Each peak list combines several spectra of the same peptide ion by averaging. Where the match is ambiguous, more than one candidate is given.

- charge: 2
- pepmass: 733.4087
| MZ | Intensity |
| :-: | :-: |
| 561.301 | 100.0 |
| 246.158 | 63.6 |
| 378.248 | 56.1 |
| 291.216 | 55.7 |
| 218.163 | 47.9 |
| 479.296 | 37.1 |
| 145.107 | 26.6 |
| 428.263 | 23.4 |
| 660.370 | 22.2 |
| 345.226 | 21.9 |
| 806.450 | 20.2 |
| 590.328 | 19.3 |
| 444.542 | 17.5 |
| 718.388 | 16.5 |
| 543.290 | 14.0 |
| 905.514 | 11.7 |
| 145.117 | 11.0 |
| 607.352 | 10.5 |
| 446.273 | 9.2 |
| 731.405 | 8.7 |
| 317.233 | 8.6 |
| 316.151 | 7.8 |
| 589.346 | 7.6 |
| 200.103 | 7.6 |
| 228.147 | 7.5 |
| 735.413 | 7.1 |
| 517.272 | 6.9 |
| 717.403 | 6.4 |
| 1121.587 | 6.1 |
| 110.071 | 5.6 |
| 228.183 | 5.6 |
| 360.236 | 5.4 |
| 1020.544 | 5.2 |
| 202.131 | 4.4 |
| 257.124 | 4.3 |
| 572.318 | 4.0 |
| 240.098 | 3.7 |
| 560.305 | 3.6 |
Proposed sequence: (+144.10)-TVTDVAQQTSK(+144.10) (firm, 99%)
Formula: C56[13C]6H108N16[15N]2O22; Calculated mass: 1464.8028 Da; Matched intensity: 90%; Cleavages seen: 10 of 10; From protein: Calcium sensing receptor, chloroplastic (CAS, Q9FN48); Location: 155-165; Organism: Arabidopsis thaliana
Labelled peaks:
  145.107 cleaved tag
  200.103 int. AQ
  218.163 a1+
  246.158 b1+
  257.124 int. QQ
  291.216 y1+
  316.151 int. VTD
  317.233 a2+
  345.226 b2+
  360.236 y2-H2O+
  378.248 y2+
  428.263 b3-H2O+
  446.273 b3+
  479.296 y3+
  543.290 b4-H2O+
  561.301 b4+
  589.346 y4-H2O+
  590.328 y4-NH3+
  607.352 y4+
  660.370 b5+
  717.403 y5-H2O+
  718.388 y5-NH3+
  731.405 b6+
  735.413 y5+
  806.450 y6+
  905.514 y7+
  1020.544 y8+
  1121.587 y9+

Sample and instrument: In terms of species, the sample is from Arabidopsis thaliana. Fragmented using HCD.